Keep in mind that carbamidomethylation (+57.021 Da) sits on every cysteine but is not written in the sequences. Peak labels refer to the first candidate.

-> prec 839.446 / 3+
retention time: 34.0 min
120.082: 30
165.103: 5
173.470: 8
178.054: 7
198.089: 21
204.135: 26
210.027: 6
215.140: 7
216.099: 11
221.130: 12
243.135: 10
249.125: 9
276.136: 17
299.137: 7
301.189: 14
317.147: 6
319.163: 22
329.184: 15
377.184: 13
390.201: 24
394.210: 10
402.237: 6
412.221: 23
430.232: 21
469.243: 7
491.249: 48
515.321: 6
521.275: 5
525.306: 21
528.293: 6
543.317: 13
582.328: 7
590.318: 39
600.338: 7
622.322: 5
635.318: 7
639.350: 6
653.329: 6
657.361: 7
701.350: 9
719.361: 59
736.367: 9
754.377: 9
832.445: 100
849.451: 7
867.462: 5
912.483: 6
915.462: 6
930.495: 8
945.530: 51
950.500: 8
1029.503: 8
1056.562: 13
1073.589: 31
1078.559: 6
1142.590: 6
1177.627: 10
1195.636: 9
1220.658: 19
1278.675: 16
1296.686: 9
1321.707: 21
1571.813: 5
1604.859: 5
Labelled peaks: 832.445 = y8 | 719.361 = y7 | 945.530 = y9 | 491.249 = y5 | 590.318 = y6 | 1073.589 = y10 | 120.082 = imm(F) | 204.135 = y2 | 390.201 = y4 | 412.221 = b5-H2O | 319.163 = y3 | 430.232 = b5 | 198.089 = b3-H2O | 1321.707 = y12 | 525.306 = b6-H2O | 1220.658 = y11 | 276.136 = int(FQ) | 1278.675 = b15-H2O | 329.184 = b4 | 301.189 = a4 | 377.184 = int(TFQ) | 1056.562 = y10-NH3 | 543.317 = b6 | 221.130 = int(TF-CO) | 216.099 = b3 | 1177.627 = b14-H2O | 243.135 = int(LE) | 1296.686 = b15 | 1195.636 = b14 | 701.350 = y7-H2O | 249.125 = int(TF) | 930.495 = y18^2 | 950.500 = y19-NH3^2 | 600.338 = b7 | 582.328 = b7-H2O | 215.140 = int(IT) | 657.361 = b8 | 528.293 = y10-H2O^2 | 1078.559 = b13-H2O | 639.350 = b8-H2O | 402.237 = a5 | 912.483 = b11 | 515.321 = a6 | 1604.859 = y15 | 1571.813 = b17
Candidate sequences: {"GSAITLGGPTGPSVTFQILEVTADGK": "99%"}
Modifications: none
Formula: C111H182N28O38
Monoisotopic mass: 2515.3170 Da
Share of listed intensity explained: 86%
Protein match: S-layer protein (KsCSTR_09970, A0A6G7GLF5)
Measured neutral mass: 2515.316 Da
Order not fixed by the main ion series: G1-A3, P9-G11, P12-V14, G25-K26

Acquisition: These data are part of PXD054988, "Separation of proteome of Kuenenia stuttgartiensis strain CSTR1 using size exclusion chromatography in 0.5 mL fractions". Organism(s): Candidatus Kuenenia stuttgartensis. Experimental condition: run type: fraction series; strain: CSTR1; material: cell extract; extract: size exclusion fraction F3 (0.5 mL); fraction: F3. Enzyme: trypsin. The instrument was Orbitrap Fusion, and the fragmentation method was HCD.